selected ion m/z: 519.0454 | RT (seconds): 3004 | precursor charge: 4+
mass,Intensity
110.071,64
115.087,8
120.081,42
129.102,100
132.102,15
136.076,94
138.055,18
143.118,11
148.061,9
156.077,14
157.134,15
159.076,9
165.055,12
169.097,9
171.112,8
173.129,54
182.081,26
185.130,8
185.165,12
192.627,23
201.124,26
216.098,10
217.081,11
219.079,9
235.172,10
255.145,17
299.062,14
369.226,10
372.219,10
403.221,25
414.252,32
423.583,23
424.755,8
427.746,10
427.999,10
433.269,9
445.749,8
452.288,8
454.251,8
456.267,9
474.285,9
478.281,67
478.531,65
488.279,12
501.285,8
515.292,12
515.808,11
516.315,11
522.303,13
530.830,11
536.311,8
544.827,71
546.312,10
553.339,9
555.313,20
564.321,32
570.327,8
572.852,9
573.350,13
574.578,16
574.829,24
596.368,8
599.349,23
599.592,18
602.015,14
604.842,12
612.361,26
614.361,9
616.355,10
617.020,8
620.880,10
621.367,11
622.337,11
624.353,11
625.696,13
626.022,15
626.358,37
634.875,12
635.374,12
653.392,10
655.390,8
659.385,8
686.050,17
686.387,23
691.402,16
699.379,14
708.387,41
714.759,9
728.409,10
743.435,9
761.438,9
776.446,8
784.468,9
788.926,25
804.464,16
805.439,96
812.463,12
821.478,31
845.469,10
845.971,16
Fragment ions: y1 +Y (182.08) | y4 +RLA (522.30) | y5 +W (708.39) | y6 +P (805.44) | y6^2 (403.22) | y13^2 (788.93) | y14^2 +L (845.47) | y16^4 +RR (501.29) | b3^2 +ARR (192.63) | b10^2 (553.34) | b10^3 (369.23) | b11^2 +Y (634.88) | b11^3 (423.58) | b13^2 +PW (776.45) | b8-17^2 (452.29) | b9-17^2 (516.32) | b10-17^2 (544.83) | b11-17^2 (626.36) | b14-17^2 (845.97) | imm. Y (136.08) | b11^2 M+1 (635.37)
First choice: ARRLPARVQGYPWRLAY
Estimated confidence: 90%
Mods: none
Chemical formula: C96H149N31O21
Precursor error: -0.9 ppm
Explained intensity: 30%
Bond coverage: 8 of 16
Protein: Nuclear receptor coactivator 7 (NCOA7, Q8NI08)
Location: 792-808
Taxon: Homo sapiens
Neutral mass: 2072.152 Da

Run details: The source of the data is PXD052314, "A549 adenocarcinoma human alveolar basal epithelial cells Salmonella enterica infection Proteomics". Species in the dataset: Escherichia coli and Homo sapiens. Recorded for this sample: strain: A549; material: cells. Which protease was used? None; the peptides were measured undigested. Instrument used: Orbitrap Exploris 480. Fragmentation used: HCD.